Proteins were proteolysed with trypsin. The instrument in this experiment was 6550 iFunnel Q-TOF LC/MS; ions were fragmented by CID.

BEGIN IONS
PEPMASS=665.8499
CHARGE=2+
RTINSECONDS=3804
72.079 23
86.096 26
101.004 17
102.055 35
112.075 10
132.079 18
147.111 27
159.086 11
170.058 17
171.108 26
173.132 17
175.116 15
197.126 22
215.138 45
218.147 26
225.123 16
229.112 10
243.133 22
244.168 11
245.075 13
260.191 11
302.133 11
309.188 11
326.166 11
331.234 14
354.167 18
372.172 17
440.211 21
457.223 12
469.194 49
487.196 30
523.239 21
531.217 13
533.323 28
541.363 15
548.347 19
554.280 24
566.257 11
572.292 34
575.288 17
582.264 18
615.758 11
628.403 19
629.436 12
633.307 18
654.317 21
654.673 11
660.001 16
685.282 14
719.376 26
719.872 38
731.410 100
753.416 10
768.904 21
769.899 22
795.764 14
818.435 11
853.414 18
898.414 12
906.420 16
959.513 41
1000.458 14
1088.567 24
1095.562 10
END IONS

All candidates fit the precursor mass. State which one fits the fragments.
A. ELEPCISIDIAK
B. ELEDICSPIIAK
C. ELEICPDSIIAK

Select B (ELEDICSPIIAK). The b and y ions that match come to 8 for A, 12 for B and 8 for C.

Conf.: very strong
Annotated peaks: 731.410 (y7), 469.194 (b4-H2O), 215.138 (a2), 959.513 (y9), 102.055 (a1), 487.196 (b4), 147.111 (y1), 86.096 (imm L/I), 218.147 (y2), 1088.567 (y10), 243.133 (b2), 628.403 (y6), 354.167 (b3-H2O), 582.264 (b5-H2O), 372.172 (b3), 225.123 (b2-H2O), 541.363 (y5), 685.282 (b6-H2O), 1000.458 (b9), 331.234 (y3), 245.075 (internal-ED)